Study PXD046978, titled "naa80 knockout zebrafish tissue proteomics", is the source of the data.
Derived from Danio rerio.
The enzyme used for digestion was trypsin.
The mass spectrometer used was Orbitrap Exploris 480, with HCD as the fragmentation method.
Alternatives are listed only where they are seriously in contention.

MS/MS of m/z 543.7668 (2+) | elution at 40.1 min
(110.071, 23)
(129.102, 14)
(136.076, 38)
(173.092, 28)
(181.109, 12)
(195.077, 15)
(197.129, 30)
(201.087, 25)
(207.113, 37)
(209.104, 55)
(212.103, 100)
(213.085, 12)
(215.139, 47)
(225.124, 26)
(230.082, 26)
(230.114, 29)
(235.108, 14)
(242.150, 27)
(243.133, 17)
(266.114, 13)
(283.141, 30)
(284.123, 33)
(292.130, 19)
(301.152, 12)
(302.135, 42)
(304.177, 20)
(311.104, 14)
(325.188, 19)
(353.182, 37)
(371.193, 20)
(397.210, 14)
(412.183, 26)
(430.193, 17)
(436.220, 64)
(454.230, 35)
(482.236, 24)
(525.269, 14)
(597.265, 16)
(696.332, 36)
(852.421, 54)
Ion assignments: {"482.236": "y4", "597.265": "y5", "696.332": "y6", "852.421": "y8", "235.108": "b2", "292.130": "b3", "207.113": "a2", "284.123": "internal VDS-H2O", "302.135": "internal VDS", "371.193": "internal GVVD", "136.076": "Imm-Y"}
Interpretation: AYGVVDSGYR
Certainty: very high, 99%
Mods: none; Theoretical neutral mass: 1085.5142 Da; Matched intensity: 29%; Backbone bonds with an ion: 5 of 9; Measured neutral mass: 1085.519 Da; Residues whose order the peaks leave open: A1-Y2, S7-R10